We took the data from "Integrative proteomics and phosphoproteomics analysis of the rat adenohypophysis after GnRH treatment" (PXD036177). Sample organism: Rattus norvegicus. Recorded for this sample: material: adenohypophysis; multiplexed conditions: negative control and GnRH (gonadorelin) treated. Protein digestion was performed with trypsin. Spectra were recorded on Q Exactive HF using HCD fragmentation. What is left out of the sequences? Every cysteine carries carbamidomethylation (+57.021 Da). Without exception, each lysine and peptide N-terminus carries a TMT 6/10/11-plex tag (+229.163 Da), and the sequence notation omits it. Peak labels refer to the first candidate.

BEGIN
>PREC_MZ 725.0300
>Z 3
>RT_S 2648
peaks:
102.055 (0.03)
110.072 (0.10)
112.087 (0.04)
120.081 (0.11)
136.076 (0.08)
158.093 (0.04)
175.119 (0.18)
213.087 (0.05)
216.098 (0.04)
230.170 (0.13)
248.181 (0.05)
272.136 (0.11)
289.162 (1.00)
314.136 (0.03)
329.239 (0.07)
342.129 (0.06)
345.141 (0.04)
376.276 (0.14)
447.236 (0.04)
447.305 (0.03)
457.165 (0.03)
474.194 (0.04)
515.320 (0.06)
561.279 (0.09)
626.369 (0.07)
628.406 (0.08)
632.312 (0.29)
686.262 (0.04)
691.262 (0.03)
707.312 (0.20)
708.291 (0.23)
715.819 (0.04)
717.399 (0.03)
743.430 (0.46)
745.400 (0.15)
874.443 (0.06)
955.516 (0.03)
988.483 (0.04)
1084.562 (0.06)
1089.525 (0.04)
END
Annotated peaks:
y1 +R 175.119
y4 +ANS 447.236
y5 +N 561.279
y6 +A 632.312
y7 +I 745.400
y8 +E 874.443
y9 +N 988.483
y10 +T 1089.525
y13++ +PN[Deamidated]E 715.819
b1 +V 329.239
b2 +W 515.320
b3 +L 628.406
b4 +D 743.430
b6 +PN[Deamidated] 955.516
b7 +E 1084.562
y1-NH3 158.093
y5-H2O++ 272.136
y13-NH3++ 707.312
int(DP) 213.087
int(TN) 216.098
int(PN[Deamidated]E) 342.129
int(ETN) 345.141
int(PN[Deamidated]ETNE) 686.262
immonium E 102.055
immonium R-NH3 112.087
cleaved tag 230.170
Plausible peptides:
1) VWLDPN[Deamidated]ETNEIANANSR (0.95)
PTMs: deamidation on N6
Elemental formula: C90[13C]4H146N25[15N]O33
Calculated mass: 2172.0650 Da
Bond coverage: 13 of 16
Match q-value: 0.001
Protein match: Large ribosomal subunit protein eL19 (Rpl19, P84100)
Location: 22-38
Neutral mass: 2172.068 Da
Residues the ladder does not order: P5-N6, A14-S16